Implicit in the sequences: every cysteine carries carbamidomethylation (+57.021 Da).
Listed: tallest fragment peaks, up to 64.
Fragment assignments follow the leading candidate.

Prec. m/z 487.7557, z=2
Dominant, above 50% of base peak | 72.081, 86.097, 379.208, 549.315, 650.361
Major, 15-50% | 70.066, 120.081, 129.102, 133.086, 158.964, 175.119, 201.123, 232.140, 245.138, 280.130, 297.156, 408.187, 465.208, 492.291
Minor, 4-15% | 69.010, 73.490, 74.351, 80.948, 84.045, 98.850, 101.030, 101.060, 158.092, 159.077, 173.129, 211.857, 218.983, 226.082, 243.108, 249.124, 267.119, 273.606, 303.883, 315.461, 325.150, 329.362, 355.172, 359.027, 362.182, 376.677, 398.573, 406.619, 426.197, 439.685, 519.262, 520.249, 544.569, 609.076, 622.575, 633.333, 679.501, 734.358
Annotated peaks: V immonium (72.081); a1 (84.045); L/I immonium (86.097); F immonium (120.081); y1-NH3 (158.092); int TG (159.077); int VT-CO (173.129); y1 (175.119); int VT (201.123); b2 (226.082); y2 (232.140); a3 (297.156); b3 (325.150); y3-NH3 (362.182); y3 (379.208); b4-H2O (408.187); b4 (426.197); b5-H2O (465.208); y4 (492.291); y5 (549.315); y6-NH3 (633.333); y6 (650.361)
Top candidate: [Gln->pyro-Glu]-QNVTGIFGR
P(correct): 99%
Theoretical neutral mass: 973.4981 Da
Mass error: -1.3 ppm
Matched intensity: 64%
Backbone bonds with an ion: 7 of 8
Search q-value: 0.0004
From protein: Uncharacterized protein (NVIE_015230, A0A060HJS5)
Measured neutral mass: 973.497 Da

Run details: Material from Nitrososphaera viennensis EN76 was analysed. Cleaved with trypsin. Mass spectrometer used: Q Exactive HF. Where isotope peaks gave a fragment's charge, it was converted to its singly charged m/z.